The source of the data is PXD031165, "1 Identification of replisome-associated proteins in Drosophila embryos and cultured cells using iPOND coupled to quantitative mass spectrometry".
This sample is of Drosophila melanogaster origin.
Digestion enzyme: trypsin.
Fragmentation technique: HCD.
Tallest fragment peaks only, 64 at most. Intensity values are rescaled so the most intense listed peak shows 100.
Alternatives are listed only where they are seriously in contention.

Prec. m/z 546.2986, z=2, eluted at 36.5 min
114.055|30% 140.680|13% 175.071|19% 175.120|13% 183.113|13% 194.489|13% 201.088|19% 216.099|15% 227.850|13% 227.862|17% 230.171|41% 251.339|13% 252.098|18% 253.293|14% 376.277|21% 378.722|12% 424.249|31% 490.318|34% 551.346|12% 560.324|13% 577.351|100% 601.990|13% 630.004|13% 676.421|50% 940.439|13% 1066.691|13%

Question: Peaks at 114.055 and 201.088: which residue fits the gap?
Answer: The residue matching the gap of 87.033 is serine (S), residue mass 87.032.

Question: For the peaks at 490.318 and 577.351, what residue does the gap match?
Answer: The match is serine (S): gap 87.033, residue mass 87.032.

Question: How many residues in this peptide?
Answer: Residue count: 8.

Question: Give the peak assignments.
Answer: {"y1+": 376.28, "y2+": 490.32, "y3+": 577.35, "y4+": 676.42, "b1+": 114.06, "b2+": 201.09, "y3-NH3+": 560.32, "internal-SS": 175.07, "internal-SQ": 216.10, "whole tag": 230.17}

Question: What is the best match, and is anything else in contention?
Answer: {"(ac)-ASSQVSNK(tmt)": "99%"}

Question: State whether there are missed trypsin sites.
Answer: No, none.